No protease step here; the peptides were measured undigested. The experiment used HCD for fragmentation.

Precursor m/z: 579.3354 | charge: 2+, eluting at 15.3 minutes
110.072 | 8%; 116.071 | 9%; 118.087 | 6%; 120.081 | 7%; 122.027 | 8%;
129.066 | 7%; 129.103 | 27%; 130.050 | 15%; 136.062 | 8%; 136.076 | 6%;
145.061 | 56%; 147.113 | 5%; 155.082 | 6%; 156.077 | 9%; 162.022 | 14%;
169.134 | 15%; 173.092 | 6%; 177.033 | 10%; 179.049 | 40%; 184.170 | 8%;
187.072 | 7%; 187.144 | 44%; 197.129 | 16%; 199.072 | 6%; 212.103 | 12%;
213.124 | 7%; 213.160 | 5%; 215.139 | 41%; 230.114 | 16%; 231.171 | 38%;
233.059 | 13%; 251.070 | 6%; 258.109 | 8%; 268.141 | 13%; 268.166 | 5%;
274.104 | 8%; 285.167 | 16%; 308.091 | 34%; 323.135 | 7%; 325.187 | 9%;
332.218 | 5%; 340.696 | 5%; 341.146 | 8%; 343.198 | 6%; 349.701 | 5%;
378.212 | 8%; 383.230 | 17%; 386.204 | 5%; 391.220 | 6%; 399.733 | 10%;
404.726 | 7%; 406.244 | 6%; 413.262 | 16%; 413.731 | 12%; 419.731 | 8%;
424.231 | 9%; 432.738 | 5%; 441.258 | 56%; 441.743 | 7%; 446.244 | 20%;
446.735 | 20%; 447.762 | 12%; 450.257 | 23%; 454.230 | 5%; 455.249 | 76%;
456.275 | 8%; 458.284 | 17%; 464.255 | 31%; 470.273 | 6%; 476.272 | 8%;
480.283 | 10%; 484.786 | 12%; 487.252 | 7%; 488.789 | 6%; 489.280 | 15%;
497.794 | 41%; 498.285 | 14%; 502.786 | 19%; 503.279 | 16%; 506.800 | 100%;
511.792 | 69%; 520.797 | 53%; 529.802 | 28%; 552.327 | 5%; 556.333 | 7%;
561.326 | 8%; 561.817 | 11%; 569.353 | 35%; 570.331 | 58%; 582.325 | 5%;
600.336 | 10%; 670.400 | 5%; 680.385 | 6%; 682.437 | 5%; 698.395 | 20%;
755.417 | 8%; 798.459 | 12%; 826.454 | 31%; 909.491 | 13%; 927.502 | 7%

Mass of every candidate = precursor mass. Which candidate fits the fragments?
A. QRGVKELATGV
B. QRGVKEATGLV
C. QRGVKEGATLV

C (QRGVKEGATLV).

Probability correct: 0.99
Explained peaks: 118.087 y(1) | 129.066 internal-GA | 155.082 internal-AT-H2O | 173.092 internal-AT | 187.072 internal-EG | 187.144 internal-TL-CO | 197.129 internal-TL-H2O | 212.103 internal-GAT-H2O | 213.160 y(2)-H2O | 215.139 internal-TL | 230.114 internal-GAT | 231.171 y(2) | 258.109 internal-EGA | 268.141 b(2)-NH3 | 285.167 b(2) | 332.218 y(3) | 340.696 b(6)-H2O 2+ | 343.198 internal-GATL | 349.701 b(6) 2+ | 378.212 b(7) 2+ | 386.204 internal-KEGA | 404.726 b(8)-H2O 2+ | 413.262 a(4) | 413.731 b(8) 2+ | 424.231 b(4)-NH3 | 441.258 b(4) | 455.249 b(9)-H2O 2+ | 464.255 b(9) 2+ | 511.792 b(10)-H2O 2+ | 520.797 b(10) 2+ | 552.327 b(5)-NH3 | 569.353 b(5) | 570.331 precursor-H2O 2+ | 670.400 a(6) | 680.385 b(6)-H2O | 698.395 b(6) | 755.417 b(7) | 798.459 a(8) | 826.454 b(8) | 909.491 b(9)-H2O | 927.502 b(9)